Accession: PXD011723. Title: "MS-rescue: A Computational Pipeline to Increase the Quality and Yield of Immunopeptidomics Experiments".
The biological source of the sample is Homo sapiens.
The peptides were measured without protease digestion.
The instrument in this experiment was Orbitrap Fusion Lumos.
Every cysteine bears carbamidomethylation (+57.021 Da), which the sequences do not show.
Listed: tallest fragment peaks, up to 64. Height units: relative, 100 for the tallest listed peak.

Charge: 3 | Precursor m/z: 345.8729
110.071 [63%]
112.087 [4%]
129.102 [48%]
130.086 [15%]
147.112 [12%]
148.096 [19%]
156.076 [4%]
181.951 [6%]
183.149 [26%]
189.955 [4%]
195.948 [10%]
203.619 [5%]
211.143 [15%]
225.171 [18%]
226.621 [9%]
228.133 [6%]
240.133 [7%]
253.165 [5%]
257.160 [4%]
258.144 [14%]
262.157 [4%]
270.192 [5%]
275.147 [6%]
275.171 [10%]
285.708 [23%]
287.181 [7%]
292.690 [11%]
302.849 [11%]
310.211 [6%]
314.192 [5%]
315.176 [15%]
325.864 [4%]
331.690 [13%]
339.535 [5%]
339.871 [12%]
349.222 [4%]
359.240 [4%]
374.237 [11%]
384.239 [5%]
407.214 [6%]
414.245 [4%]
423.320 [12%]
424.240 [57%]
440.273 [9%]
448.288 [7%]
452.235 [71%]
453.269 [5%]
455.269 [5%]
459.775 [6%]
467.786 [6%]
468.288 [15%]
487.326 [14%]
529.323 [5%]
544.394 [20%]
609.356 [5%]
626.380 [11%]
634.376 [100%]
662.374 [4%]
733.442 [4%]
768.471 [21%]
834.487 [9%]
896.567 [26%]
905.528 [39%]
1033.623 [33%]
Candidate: RASHPIVQK (0.99)
Mods: none
Molecular formula: C45H78N16O12
Monoisotopic mass: 1034.5985 Da
Intensity explained: 53%
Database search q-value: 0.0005
Precursor neutral mass: 1034.597 Da
Assignments: 147.112 [y1], 275.171 [y2], 374.237 [y3], 487.326 [y4], 292.690 [y5++], 315.176 [b3], 452.235 [b4], 226.621 [b4++], 275.147 [b5++], 662.374 [b6], 331.690 [b6++], 129.102 [y1-H2O], 130.086 [y1-NH3], 257.160 [y2-H2O], 258.144 [y2-NH3], 287.181 [a3], 424.240 [a4], 634.376 [a6], 339.871 [parent-H2O+++], 310.211 [PIV internal], 110.071 [imm(H)], 112.087 [imm(R-NH3)]